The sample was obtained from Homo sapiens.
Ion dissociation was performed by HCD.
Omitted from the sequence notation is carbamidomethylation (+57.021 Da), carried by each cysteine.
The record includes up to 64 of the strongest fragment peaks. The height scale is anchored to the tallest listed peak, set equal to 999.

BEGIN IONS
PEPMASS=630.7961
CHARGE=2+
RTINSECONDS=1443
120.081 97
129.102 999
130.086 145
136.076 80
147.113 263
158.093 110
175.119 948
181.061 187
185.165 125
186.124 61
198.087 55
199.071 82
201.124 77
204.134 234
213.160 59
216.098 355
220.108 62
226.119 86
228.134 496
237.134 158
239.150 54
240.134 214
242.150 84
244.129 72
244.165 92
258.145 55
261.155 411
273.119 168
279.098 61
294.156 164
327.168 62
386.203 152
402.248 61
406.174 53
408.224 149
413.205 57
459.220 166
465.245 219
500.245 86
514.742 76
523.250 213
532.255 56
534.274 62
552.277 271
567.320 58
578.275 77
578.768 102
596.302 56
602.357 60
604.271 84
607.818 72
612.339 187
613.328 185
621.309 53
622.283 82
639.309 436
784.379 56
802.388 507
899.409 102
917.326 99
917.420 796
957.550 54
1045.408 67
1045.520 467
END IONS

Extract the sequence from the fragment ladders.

Given a precursor m/z of 630.7961 and a charge of 2+, the neutral mass equals 1259.578 Da.

y ions, from the C-terminus, starting at water plus a proton (19.018):
y1 147.113: +128.095 = K
y2 204.134: +57.021 = G
y3 261.155: +57.021 = G
y4 408.224: +147.069 = F
y5 465.245: +57.021 = G
y6 552.277: +87.032 = S
y7 639.309: +87.032 = S
Beyond the last y ion, up to the whole peptide (MH+): 621.28 = a gap (residues unknown)

b ladder, starting at 1.007 for a proton, read from the N-terminus:
b2 216.098: +215.091 = a gap consistent with N + T, or Q + S
b4 459.220: +243.122 = a gap consistent with D + K, or R + S
b5 622.283: +163.063 = Y

Combined: <215.091><243.122>YSSGFGGK. These steps give only the mass of each gap.

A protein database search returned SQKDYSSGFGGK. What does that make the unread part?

SQ accounts for the 215.091 gap (calc. 215.091).
KD accounts for the 243.122 gap (calc. 243.122).
Peptide mass: 1259.578 Da (calculated).

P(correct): 0.99
Peak identities:
| m/z | ion |
|---|---|
| 147.113 | y1 |
| 204.134 | y2 |
| 261.155 | y3 |
| 408.224 | y4 |
| 465.245 | y5 |
| 552.277 | y6 |
| 639.309 | y7 |
| 523.250 | y10++ |
| 216.098 | b2 |
| 459.220 | b4 |
| 622.283 | b5 |
| 129.102 | y1-H2O |
| 130.086 | y1-NH3 |
| 186.124 | y2-H2O |
| 244.129 | y3-NH3 |
| 514.742 | y10-NH3++ |
| 578.275 | y11-H2O++ |
| 578.768 | y11-NH3++ |
| 198.087 | b2-H2O |
| 199.071 | b2-NH3 |
| 327.168 | b3-NH3 |
| 604.271 | b5-H2O |
| 120.081 | Imm-F |
| 136.076 | Imm-Y |